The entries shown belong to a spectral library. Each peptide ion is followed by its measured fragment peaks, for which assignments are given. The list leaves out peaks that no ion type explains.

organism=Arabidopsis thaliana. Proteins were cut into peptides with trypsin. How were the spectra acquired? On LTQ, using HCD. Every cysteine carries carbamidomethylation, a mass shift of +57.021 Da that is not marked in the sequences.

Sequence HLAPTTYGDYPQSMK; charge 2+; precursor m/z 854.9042
104.0531 [10] "imm. M"
110.0713 [401] "imm. H"
129.1020 [37] "y(1)-H2O+"
130.0863 [25] "y(1)-NH3+"
136.0753 [34] "imm. Y"
147.1124 [56] "y(1)+"
169.0975 [14] "int(AP)"
199.1066 [17] "int(PT)"
223.1548 [553] "a(2)+"
226.1181 [48] "int(PQ)"
251.1496 [999] "b(2)+"
278.1523 [37] "y(2)+"
295.1389 [30] "int(PQS-H2O)"
304.1760 [682] "b(3)-H2O+"
313.1506 [33] "int(PQS)"
322.1864 [362] "b(3)+"
365.1842 [82] "y(3)+"
444.1889 [13] "int(PQSM)"
476.2154 [13] "y(4)-NH3+"
493.2431 [11] "y(4)+"
572.2794 [13] "y(5)-H2O+"
573.2706 [12] "y(5)-NH3+"
590.2955 [289] "y(5)+"
621.3337 [14] "b(6)+"
635.2670 [27] "int(PTTYGD)"
694.3113 [48] "y(12)++"
729.8292 [24] "y(13)++"
735.3419 [14] "y(6)-H2O+"
753.3577 [184] "y(6)+"
784.3962 [17] "b(7)+"
845.8940 [29] "parent-H2O++"
851.3545 [10] "y(7)-NH3+"
868.3838 [19] "y(7)+"
925.4053 [68] "y(8)+"
956.4428 [52] "b(9)+"
1088.4689 [43] "y(9)+"
1119.5092 [63] "b(10)+"
1189.5188 [35] "y(10)+"
1290.5702 [26] "y(11)+"
1344.6198 [15] "b(12)+"
1369.6031 [20] "y(12)-H2O+"
1387.6163 [279] "y(12)+"
1440.6398 [18] "y(13)-H2O+"
1458.6544 [215] "y(13)+"
1571.7479 [23] "y(14)+"
ID confidence: 0.99